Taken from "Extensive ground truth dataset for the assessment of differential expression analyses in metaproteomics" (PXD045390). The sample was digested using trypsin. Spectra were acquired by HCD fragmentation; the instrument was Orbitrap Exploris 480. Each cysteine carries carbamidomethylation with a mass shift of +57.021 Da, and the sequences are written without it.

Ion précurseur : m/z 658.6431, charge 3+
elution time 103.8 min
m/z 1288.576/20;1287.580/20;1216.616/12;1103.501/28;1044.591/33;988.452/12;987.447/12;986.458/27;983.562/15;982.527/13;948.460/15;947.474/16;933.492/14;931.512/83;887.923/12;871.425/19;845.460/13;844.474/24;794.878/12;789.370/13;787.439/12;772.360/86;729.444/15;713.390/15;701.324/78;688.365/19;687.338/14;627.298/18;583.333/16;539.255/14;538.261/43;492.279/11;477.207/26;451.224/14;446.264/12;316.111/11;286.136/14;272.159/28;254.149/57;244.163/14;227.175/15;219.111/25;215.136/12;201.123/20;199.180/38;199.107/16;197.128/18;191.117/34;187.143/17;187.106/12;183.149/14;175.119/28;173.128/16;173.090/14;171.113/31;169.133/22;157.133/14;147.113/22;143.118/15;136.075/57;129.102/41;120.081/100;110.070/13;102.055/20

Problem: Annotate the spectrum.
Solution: 175.119 = y1 +R; 451.224 = y3 +FE; 538.261 = y4 +S; 701.324 = y5 +Y; 772.360 = y6 +A; 871.425 = y7 +V; 986.458 = y8 +D; 1287.580 = y11 +TAE; 219.111 = b2 +FA; 477.207 = b5 +SGN; 687.338 = b7 +PI; 1103.501 = b11; 191.117 = a2; 316.111 = int(AED); 627.298 = int(PITAED); 102.055 = E immonium; 120.081 = F immonium; 136.075 = Y immonium; 1288.576 = y11 M+1

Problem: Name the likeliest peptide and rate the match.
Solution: {"FASGNPITAEDVAYSFER": 0.99}
Probable second peptide in the scan: ASILSDGAEVLLK [z=2] - 147.113 = y1; 272.159 = b3; 729.444 = y7; 844.474 = y8; 931.512 = y9; 1044.591 = y10